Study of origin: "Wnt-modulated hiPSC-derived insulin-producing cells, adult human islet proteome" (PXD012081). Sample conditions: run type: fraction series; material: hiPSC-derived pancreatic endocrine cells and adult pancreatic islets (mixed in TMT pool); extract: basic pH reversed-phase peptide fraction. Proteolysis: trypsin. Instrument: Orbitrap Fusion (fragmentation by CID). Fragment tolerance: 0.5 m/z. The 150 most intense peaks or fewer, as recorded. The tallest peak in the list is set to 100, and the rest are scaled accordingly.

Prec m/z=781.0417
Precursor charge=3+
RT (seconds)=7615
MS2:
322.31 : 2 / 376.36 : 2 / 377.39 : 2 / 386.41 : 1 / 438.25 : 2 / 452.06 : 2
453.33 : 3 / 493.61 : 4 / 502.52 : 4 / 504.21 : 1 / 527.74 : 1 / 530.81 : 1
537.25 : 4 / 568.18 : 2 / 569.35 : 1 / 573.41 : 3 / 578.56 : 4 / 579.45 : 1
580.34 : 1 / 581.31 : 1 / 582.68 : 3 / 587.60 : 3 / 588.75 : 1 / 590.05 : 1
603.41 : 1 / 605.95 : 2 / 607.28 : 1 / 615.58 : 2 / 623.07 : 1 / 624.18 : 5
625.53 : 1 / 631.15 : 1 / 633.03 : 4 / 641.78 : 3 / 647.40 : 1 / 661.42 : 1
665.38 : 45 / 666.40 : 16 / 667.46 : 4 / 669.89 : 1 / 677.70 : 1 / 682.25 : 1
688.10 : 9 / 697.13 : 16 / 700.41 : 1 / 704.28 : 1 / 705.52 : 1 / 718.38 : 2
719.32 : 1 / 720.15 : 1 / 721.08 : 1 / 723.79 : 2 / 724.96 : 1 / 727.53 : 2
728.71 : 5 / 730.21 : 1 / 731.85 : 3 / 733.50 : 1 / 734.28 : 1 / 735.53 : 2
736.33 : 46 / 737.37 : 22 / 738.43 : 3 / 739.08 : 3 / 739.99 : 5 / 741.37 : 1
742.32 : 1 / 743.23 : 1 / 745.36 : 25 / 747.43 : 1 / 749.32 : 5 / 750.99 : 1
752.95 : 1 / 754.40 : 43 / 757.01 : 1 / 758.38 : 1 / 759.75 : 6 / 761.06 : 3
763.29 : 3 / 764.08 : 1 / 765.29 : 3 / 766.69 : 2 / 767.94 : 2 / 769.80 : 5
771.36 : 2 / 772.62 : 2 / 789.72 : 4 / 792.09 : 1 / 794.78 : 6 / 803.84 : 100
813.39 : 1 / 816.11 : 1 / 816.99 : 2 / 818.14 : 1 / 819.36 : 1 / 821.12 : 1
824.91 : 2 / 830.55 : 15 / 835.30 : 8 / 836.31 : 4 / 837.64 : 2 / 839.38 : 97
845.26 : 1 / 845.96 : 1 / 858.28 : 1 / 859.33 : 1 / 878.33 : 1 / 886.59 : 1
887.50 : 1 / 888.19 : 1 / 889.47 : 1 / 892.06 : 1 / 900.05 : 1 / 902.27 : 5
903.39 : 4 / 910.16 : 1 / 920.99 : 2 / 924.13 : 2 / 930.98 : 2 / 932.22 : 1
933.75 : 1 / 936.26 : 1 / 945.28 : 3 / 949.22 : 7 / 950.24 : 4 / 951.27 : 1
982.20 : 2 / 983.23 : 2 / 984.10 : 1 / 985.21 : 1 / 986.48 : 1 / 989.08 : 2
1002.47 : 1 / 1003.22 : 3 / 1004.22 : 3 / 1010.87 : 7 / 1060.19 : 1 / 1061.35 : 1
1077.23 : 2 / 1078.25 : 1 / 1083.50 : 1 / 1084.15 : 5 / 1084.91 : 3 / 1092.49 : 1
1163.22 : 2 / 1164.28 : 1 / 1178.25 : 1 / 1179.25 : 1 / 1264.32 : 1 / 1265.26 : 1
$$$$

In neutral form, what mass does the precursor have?
By the relation M = (m/z − 1.00728) × 3, M is 2340.103 Da.

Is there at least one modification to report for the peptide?
Yes, the peptide carries a TMT 6/10/11-plex tag on the N-terminus and carbamidomethylation on C8.

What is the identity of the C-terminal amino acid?
R, arginine.

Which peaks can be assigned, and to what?
b3	537.25
y4	568.18
y4 iso1	569.35
b4	624.18
y5	665.38
y5 iso1	666.40
b10-H2O²⁺ or b10-NH3²⁺	688.10
b10²⁺	697.13
y6	736.33
y6 iso1	737.37
b5	771.36
b12²⁺	803.84
y7	835.30
y7 iso1	836.31
b13²⁺	839.38
b6	902.27
y8	949.22
y8 iso1	950.24

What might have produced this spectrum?
1) (tmt)-HAVSFMTC(cam)TQNVAPDMFR (confidence 99%)

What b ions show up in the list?
b3, b4, b5, b6, b10, b12 and b13.

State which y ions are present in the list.
y4, y5, y6, y7 and y8.

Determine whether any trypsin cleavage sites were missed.
There are none.

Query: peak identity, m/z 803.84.
The peak at m/z 803.84 is the ion b12²⁺, which here means the first 12 residues (HAVSFMTCTQNV), charge 2+.